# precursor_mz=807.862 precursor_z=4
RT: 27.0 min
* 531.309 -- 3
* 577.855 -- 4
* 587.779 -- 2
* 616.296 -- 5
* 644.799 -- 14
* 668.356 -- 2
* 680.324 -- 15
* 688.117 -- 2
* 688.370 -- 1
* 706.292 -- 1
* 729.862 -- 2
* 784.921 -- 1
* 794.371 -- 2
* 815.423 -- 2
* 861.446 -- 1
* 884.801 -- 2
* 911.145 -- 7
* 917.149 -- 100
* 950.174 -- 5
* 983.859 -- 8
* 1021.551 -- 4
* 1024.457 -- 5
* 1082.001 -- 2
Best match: TSSYDGISWALDEDTEVAGGGGGGMFHGGGKGR (confidence 0.90)
PTMs: none | Molecular formula: C136H202N40O50S | Calculated monoisotopic mass: 3227.4214 Da | Bond coverage: 10 of 32 | Order taken from the database: T1-L11, D12-T15, G21-M25, G28-R33
Assigned peaks: 531.31 (y6), 587.78 (y13²⁺), 616.30 (y14²⁺), 644.80 (y15²⁺), 668.36 (y7), 680.32 (y16²⁺), 706.29 (b7-H2O), 729.86 (y17²⁺), 794.37 (y18²⁺), 815.42 (y8), 1024.46 (y22²⁺)

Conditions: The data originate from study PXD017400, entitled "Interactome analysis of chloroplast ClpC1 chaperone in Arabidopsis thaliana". The biological material was derived from Arabidopsis thaliana. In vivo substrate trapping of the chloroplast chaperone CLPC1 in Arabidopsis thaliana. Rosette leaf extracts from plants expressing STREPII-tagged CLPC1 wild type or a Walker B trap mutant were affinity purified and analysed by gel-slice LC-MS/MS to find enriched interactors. Experimental condition: material: rosette leaf, StrepTactin affinity eluate. The protease here was trypsin. Recorded on Q Exactive.